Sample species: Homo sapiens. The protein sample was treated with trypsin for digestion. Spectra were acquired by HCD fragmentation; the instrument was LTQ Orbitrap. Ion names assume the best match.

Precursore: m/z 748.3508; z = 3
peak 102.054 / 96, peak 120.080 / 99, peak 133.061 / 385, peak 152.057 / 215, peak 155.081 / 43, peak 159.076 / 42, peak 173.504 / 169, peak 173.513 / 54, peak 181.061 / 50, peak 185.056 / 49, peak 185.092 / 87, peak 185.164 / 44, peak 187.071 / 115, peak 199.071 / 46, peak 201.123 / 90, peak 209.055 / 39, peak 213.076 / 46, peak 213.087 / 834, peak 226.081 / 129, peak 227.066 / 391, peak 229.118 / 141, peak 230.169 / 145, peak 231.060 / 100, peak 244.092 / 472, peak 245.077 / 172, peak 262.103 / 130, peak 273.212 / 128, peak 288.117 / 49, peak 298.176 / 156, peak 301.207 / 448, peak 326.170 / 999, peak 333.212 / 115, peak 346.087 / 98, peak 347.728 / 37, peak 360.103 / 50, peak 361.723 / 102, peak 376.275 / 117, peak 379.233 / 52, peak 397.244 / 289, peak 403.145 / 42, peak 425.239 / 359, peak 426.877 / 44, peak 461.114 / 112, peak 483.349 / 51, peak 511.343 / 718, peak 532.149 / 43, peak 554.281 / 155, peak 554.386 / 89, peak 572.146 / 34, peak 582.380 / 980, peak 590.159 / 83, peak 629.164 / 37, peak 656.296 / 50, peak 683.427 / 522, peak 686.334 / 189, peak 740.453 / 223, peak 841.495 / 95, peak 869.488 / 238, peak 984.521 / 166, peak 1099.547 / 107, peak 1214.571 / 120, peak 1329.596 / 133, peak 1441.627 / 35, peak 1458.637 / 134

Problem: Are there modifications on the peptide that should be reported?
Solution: Yes. The peptide carries the following: a TMT 6/10/11-plex tag on the N-terminus.

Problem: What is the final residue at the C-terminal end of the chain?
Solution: N, that is, asparagine.

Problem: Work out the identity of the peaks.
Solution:
102.054	imm E
133.061	y1
159.076	int(TG)
185.092	int(PD-CO)
187.071	int(GE)
201.123	int(EV-CO)
213.087	int(PD)
229.118	int(EV)
230.169	cleaved tag
231.060	int(DD)
244.092	y2-H2O
245.077	y2-NH3
262.103	y2
273.212	a1
288.117	int(TGE)
301.207	b1
326.170	int(EVP)
346.087	int(DDD)
360.103	int(EDD)
403.145	int(TGED)
425.239	int(VPDL)
461.114	int(DDDD)
483.349	a3
511.343	b3
554.281	int(PDLVE)
554.386	a4
582.380	b4
683.427	b5
686.334	y6
740.453	b6
841.495	a7
869.488	b7
984.521	b8
1099.547	b9
1214.571	b10
1329.596	b11
1458.637	b12

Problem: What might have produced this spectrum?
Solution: [TMT6plex]-APLATGEDDDDEVPDLVEN
Confidence: 0.99

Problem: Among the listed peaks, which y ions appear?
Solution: y1, y2 and y6.

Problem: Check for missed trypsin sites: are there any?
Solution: It has none.

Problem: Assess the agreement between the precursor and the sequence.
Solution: The theoretical m/z is 748.3515, which gives an error of -1.0 ppm.